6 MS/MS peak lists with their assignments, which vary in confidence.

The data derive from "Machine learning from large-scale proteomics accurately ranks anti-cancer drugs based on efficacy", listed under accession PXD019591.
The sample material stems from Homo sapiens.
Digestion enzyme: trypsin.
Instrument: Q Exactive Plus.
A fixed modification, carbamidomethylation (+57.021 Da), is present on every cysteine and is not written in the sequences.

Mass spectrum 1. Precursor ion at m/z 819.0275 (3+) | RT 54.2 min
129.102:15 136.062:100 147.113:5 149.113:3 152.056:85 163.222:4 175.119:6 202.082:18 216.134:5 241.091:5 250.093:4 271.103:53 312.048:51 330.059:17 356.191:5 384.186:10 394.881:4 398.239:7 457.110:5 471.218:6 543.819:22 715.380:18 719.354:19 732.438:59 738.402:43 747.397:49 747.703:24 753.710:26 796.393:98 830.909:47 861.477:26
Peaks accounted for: 175.119 is y1, 202.082 is b2, 216.134 is int. SK, 271.103 is b3-H3PO4, 384.186 is b4-H3PO4, 471.218 is b5-H3PO4, 543.819 is y9 2+, 719.354 is y12 2+, 732.438 is y6, 747.397 is y14-H3PO4 2+, 796.393 is y14 2+, 830.909 is y15-H3PO4 2+, 861.477 is y7
Candidate: SNS(ph)ISKS(ph)PGPSS(ph)PKEPLLFSR
Estimated confidence: 0.55
Not ruled out: SNSIS(ph)KS(ph)PGPSS(ph)PKEPLLFSR (prob. 0.15); SNS(ph)ISKS(ph)PGPS(ph)SPKEPLLFSR (prob. 0.15)
The doubt is over which residue is modified.

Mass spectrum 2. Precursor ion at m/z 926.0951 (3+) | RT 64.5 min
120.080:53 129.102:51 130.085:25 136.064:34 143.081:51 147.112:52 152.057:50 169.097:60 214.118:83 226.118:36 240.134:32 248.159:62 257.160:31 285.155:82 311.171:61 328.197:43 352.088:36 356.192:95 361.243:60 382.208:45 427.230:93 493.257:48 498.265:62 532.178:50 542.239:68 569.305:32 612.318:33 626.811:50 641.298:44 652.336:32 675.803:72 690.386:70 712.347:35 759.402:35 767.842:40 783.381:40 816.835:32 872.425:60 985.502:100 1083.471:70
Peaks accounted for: 129.102 is y1-H2O, 130.085 is y1-NH3, 143.081 is b2, 147.112 is y1, 169.097 is int. AP, 214.118 is b3, 240.134 is int. AAP, 248.159 is y2, 257.160 is a4, 285.155 is b4, 328.197 is a5, 352.088 is int. PS(ph)S, 356.192 is b5, 361.243 is y3, 427.230 is b6, 493.257 is y9-H2O 2+, 498.265 is b7, 569.305 is b8, 641.298 is y11 2+, 652.336 is b9-H2O, 675.803 is y12-H2O 2+, 690.386 is y6, 759.402 is y7-H2O, 767.842 is y14-H3PO4 2+, 816.835 is y14 2+, 985.502 is y9-H2O
Candidate: AAAAAAAATM(ox)ALAAPS(ph)SPT(ph)PESPTMLTK selected as M+1
Estimated confidence: 0.40
Not ruled out: AAAAAAAATMALAAPSS(ph)PTPES(ph)PTM(ox)LTK selected as M+1 (prob. 0.15); AAAAAAAATMALAAPSSPT(ph)PES(ph)PTM(ox)LTK selected as M+1 (prob. 0.10); AAAAAAAATMALAAPS(ph)SPTPES(ph)PTM(ox)LTK selected as M+1 (prob. 0.05)
The doubt is over which residue is modified.

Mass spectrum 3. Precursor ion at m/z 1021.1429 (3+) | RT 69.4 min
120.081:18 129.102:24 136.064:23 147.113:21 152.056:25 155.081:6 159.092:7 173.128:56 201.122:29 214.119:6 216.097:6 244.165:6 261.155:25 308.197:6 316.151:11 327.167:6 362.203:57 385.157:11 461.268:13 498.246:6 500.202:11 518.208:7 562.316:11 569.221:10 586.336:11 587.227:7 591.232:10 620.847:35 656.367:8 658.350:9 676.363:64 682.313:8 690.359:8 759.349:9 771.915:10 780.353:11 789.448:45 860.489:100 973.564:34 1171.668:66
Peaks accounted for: 129.102 is y1-H2O, 147.113 is y1, 173.128 is a2, 201.122 is b2, 216.097 is int. NT, 261.155 is y2, 316.151 is b3, 362.203 is y3, 461.268 is y4, 500.202 is b5-H2O, 518.208 is b5, 562.316 is y5, 586.336 is y11 2+, 587.227 is b6-H2O, 620.847 is y12-H3PO4 2+, 656.367 is y13-H3PO4 2+, 658.350 is y6-H2O, 676.363 is y6, 771.915 is y16-H3PO4 2+, 789.448 is y7, 860.489 is y8, 973.564 is y9, 1171.668 is y11
Candidate: SIDSDSLGMECIISGSAS(ph)PTLAINTVTNK
Estimated confidence: 0.90
Modifications: phosphorylation on S18
Molecular formula: C123H210N33O51PS2
Mass error: +1.2 ppm
Bonds covered: 13 of 28

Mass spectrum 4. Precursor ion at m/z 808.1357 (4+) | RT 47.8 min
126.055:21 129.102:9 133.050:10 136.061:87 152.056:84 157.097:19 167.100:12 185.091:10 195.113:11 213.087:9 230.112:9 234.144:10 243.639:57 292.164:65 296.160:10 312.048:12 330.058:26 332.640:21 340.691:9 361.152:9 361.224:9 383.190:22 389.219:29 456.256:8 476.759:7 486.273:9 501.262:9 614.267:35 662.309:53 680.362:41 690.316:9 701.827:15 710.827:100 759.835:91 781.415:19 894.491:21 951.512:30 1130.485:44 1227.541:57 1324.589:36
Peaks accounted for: 129.102 is y1-H2O, 157.097 is a2, 185.091 is b2, 234.144 is y2, 292.164 is int. PPP, 296.160 is int. PPT, 383.190 is b4, 389.219 is int. PPPP, 486.273 is int. PPPPP, 614.267 is y11 2+, 680.362 is b7, 690.316 is y6, 781.415 is b8, 894.491 is b9, 951.512 is b10, 1130.485 is y10, 1227.541 is y11, 1324.589 is y12
Candidate: SPPTPTVTLGPDCPPPPPPPPPNNN(deam)NNNNSK
Estimated confidence: 0.30
Not ruled out: SPPTPTVTLGPDCPPPPPPPPPN(deam)NNNNNNSK (prob. 0.25); SPPTPTVTLGPDCPPPPPPPPPNN(deam)NNNNNSK (prob. 0.20)
The doubt is over which residue is modified.

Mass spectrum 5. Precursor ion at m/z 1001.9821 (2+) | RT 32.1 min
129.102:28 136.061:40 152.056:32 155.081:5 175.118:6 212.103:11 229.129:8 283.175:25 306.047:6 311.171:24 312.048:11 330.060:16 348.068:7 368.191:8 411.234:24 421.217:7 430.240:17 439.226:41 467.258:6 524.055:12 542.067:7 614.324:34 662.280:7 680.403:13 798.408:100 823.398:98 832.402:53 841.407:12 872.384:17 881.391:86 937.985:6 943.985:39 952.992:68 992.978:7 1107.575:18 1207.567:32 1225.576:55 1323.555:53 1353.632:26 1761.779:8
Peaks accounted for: 155.081 is int. PG, 175.118 is y1, 212.103 is int. PGG, 229.129 is y2-NH3, 283.175 is int. KPG, 311.171 is int. PGGV, 368.191 is int. PGGVG, 430.240 is y4, 439.226 is int. PGGVGA, 467.258 is b11-H2O 2+, 614.324 is y6, 662.280 is y13 2+, 680.403 is b8, 798.408 is y8, 832.402 is y19-H3PO4 2+, 872.384 is y19-H2O 2+, 881.391 is y19 2+, 952.992 is parent-H3PO4 2+, 992.978 is parent-H2O 2+, 1107.575 is b13-H3PO4, 1225.576 is y13-H3PO4, 1323.555 is y13, 1353.632 is y15-H3PO4, 1761.779 is y19
Candidate: LKPGGVGAPSSSS(ph)PSPSPSAR
Estimated confidence: 0.70
Not ruled out: LKPGGVGAPSS(ph)SSPSPSPSAR (prob. 0.10); LKPGGVGAPSSS(ph)SPSPSPSAR (prob. 0.05)
The doubt is over which residue is modified.

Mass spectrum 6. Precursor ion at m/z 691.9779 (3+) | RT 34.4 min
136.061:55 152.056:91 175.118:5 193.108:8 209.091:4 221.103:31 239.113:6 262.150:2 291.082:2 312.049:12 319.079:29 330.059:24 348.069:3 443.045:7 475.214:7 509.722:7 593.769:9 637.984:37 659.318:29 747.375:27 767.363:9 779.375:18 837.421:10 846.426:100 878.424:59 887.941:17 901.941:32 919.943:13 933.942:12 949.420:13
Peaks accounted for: 175.118 is y1, 221.103 is b2-H3PO4, 262.150 is y2, 291.082 is a2, 319.079 is b2, 659.318 is parent-H3PO4 3+, 747.375 is y14-CH4SO 2+, 767.363 is y7, 779.375 is y14 2+, 846.426 is y16-CH4SO 2+, 878.424 is y16 2+, 919.943 is y17-H3PO4 2+
Candidate: HT(ph)PTPGIYM(ox)GRPTYGSSR
Estimated confidence: 0.85
Modifications: phosphorylation on T2 and oxidation on M9
Molecular formula: C86H133N26O30PS
Mass error: -1.0 ppm
Bonds covered: 5 of 17